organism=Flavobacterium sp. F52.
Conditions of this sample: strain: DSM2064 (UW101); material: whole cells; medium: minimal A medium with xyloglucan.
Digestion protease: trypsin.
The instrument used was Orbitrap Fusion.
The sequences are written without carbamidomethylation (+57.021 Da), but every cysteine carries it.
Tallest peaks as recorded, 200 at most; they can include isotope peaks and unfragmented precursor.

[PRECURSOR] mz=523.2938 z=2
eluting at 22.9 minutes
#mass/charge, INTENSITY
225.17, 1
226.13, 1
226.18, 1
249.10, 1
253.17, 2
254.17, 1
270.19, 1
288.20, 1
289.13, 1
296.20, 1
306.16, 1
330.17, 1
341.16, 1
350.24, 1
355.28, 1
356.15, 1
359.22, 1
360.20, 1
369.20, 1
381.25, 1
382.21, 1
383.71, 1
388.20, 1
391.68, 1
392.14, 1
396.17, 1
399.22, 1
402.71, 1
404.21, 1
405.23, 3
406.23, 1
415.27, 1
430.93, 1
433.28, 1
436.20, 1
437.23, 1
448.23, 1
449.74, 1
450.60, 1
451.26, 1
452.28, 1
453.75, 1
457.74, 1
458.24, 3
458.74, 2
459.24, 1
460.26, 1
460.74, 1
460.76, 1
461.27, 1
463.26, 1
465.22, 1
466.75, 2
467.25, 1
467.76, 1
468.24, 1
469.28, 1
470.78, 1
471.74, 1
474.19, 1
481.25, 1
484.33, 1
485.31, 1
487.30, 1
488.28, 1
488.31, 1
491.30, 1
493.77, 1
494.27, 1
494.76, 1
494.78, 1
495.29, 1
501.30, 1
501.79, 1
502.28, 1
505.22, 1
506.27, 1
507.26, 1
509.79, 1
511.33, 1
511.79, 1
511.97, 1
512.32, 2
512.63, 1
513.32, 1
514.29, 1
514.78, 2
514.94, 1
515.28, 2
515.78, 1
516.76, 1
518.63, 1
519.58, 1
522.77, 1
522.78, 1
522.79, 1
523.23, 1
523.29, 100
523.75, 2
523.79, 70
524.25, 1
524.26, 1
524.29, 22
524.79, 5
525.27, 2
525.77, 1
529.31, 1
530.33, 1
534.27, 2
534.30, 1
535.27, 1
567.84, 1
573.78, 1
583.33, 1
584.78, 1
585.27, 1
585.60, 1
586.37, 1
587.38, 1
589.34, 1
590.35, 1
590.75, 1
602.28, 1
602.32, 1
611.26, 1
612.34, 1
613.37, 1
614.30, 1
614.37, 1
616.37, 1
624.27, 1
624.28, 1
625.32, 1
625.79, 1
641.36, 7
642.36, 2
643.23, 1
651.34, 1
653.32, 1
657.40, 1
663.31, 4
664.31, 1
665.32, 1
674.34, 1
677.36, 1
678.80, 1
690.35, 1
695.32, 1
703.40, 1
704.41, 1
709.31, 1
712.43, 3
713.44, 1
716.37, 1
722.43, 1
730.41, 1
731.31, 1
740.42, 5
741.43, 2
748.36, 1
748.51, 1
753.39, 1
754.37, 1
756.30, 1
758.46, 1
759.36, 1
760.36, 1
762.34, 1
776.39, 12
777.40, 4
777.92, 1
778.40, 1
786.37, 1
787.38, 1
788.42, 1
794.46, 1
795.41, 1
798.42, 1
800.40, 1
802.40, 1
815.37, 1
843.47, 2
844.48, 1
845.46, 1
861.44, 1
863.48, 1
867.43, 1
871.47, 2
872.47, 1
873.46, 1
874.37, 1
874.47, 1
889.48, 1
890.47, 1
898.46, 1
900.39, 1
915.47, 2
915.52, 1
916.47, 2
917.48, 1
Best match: IRLEEVMR (99%)
Modified residues: none
Theoretical neutral mass: 1044.5750 Da
Error: -1.9 ppm
Matched intensity: 80%
Backbone bonds with an ion: 7 of 7
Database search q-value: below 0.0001
Observed mass: 1044.573 Da
Ion assignments:
- b2-NH3, 253.17
- b2, 270.19
- y2-NH3, 289.13
- y2, 306.16
- a3, 355.28
- y3-NH3, 388.20
- y3, 405.23
- y7-H2O(2+), 457.74
- y7-NH3(2+), 458.24
- y7-NH3(2+) M+1, 458.74
- y7(2+), 466.75
- b4-NH3, 495.29
- b4, 512.32
- b4 M+1, 513.32
- parent-H2O(2+), 514.29
- parent-NH3(2+), 514.78
- parent-NH3(2+) M+1, 515.28
- parent(2+), 523.29
- parent(2+) M+1, 523.79
- parent(2+) M+2, 524.29
- parent(2+) M+3, 524.79
- y4, 534.27
- y4 M+1, 535.27
- a5, 613.37
- a5 M+1, 614.37
- b5, 641.36
- b5 M+1, 642.36
- y5, 663.31
- y5 M+1, 664.31
- y5 M+2, 665.32
- a6, 712.43
- a6 M+1, 713.44
- b6, 740.42
- b6 M+1, 741.43
- y6-NH3, 759.36
- y6-NH3 M+1, 760.36
- y6, 776.39
- y6 M+1, 777.40
- y6 M+2, 778.40
- a7, 843.47
- a7 M+1, 844.48
- b7, 871.47
- b7 M+1, 872.47
- b7 M+2, 873.46
- b7 M+3, 874.47
- y7-NH3, 915.47
- y7-NH3 M+1, 916.47
- y7-NH3 M+2, 917.48